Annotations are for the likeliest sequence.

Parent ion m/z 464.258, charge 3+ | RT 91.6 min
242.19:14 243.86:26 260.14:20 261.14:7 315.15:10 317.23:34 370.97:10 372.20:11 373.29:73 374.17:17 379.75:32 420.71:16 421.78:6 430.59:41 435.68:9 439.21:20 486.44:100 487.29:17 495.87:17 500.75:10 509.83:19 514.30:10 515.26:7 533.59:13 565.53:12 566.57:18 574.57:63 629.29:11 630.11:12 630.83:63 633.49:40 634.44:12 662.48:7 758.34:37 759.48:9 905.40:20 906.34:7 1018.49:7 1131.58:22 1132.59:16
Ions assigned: 242.19 y_2-H2O; 243.86 y_4++; 260.14 y_2; 315.15 b_6++; 317.23 y_5++; 372.20 b_3; 373.29 y_3; 374.17 y_3 M+1; 379.75 b_7++; 439.21 y_7++; 486.44 y_4; 487.29 y_4 M+1; 500.75 b_9-H2O++; 509.83 b_9++; 514.30 b_5; 565.53 y_10-H2O++; 566.57 b_10++; 574.57 y_10++; 629.29 b_6; 630.83 b_11++; 633.49 y_5; 634.44 y_5 M+1; 758.34 b_7; 759.48 b_7 M+1; 905.40 b_8; 906.34 b_8 M+1; 1018.49 b_9; 1131.58 b_10; 1132.59 b_10 M+1
Likeliest peptide: DQKAADEFLLKL, high
Molecular formula: C63H103N15O20 | Monoisotopic mass: 1389.7504 Da | Explained intensity: 84% | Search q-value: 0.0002 | From protein: Enolase 1-1 (eno101, P40370) | Organism: Schizosaccharomyces pombe | Order not fixed by the main ion series: D1-Q2

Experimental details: The sample was sourced from Schizosaccharomyces pombe OY26. The sample: strain: oy26; material: whole cell lysate; extract: in-gel digest with AspN. Enzymatic digestion was performed using Asp-N. MS instrument: LTQ Orbitrap Elite | fragmentation: CID. Expect fragment mass errors of up to 0.5 m/z.